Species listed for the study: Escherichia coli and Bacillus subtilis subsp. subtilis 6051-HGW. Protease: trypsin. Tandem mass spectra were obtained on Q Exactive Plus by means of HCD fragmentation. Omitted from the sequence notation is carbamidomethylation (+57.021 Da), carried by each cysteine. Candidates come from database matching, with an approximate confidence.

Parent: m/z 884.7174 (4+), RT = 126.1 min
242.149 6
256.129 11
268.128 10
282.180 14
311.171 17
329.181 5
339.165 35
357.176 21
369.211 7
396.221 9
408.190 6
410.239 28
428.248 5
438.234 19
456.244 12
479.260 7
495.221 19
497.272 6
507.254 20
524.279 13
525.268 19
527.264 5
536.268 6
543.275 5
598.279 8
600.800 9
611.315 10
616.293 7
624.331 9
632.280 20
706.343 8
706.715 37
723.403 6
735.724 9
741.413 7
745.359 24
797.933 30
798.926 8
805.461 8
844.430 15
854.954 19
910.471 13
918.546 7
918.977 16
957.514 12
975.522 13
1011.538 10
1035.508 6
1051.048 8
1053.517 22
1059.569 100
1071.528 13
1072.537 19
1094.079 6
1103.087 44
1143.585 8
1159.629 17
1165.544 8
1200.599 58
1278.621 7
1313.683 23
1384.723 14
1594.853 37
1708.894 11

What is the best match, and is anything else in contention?
- EVGAVSVVDNTFLSPALQNPLALGADLVLHSCTK | almost certain

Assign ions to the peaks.
int LQ: 242.149
int SPA: 256.129
b3-H2O: 268.128
int PAL: 282.180
a4: 329.181
b4-H2O: 339.165
b4: 357.176
int LSPA: 369.211
int NPLA: 396.221
y3: 408.190
int PALQ: 410.239
a5: 428.248
b5-H2O: 438.234
b5: 456.244
y8^2: 479.260
y4: 495.221
int PALQN: 524.279
b6-H2O: 525.268
b6: 543.275
y11^2: 600.800
b7-H2O: 624.331
y5: 632.280
y20^3: 706.715
b8-H2O: 723.403
y21^3: 735.724
b8: 741.413
y6: 745.359
y15^2: 797.933
y7: 844.430
y16^2: 854.954
y17-NH3^2: 910.471
y17^2: 918.977
y8: 957.514
y18^2: 975.522
y20-NH3^2: 1051.048
b11-H2O: 1053.517
y20^2: 1059.569
b11: 1071.528
y9: 1072.537
y21-H2O^2: 1094.079
y21^2: 1103.087
y10: 1143.585
y22^2: 1159.629
y11: 1200.599
y12: 1313.683
y13: 1384.723
y15: 1594.853
y16: 1708.894

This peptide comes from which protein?
Cystathionine gamma-synthase (metB, P00935, Escherichia coli), residues 165 to 198.

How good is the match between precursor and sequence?
The m/z calculates to 884.7171, so the error is +0.4 ppm.